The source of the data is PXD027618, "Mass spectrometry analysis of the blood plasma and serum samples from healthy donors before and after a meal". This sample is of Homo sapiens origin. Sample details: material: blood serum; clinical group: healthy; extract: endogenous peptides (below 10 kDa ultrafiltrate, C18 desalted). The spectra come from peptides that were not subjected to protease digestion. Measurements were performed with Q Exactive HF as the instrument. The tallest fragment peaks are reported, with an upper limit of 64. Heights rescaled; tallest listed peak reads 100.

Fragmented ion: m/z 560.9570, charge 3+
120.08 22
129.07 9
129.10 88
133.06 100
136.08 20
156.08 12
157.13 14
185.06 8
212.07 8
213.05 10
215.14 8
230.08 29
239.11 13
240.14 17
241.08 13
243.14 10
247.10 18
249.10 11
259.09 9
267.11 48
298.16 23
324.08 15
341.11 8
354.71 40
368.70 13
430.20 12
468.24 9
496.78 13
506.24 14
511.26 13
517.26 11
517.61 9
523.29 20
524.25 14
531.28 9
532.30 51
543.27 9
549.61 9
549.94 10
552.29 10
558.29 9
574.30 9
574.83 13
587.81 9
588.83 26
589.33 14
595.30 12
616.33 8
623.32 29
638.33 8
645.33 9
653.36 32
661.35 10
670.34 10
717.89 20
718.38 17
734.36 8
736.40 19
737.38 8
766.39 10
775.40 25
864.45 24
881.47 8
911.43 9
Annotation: [(133.06, "y1"), (532.30, "b9^2"), (267.11, "b2"), (653.36, "b11^2"), (623.32, "b5"), (230.08, "y2-17"), (588.83, "b10^2"), (864.45, "b7"), (717.89, "b12^2"), (523.29, "b9-18^2"), (736.40, "b6"), (247.10, "y2"), (718.38, "b6-18"), (524.25, "b4"), (506.24, "b4-18"), (239.11, "a2"), (496.78, "b8^2"), (241.08, "int(EE-18)"), (368.70, "b6^2"), (249.10, "b2-18"), (766.39, "b13-17^2"), (243.14, "int(IE)"), (259.09, "int(EE)"), (215.14, "int(IE-28)")]
Sequences that fit: {"HEKEVLQKAIEENN": "almost certain, 99%"}
Organism: Homo sapiens
Precursor neutral mass: 1679.849 Da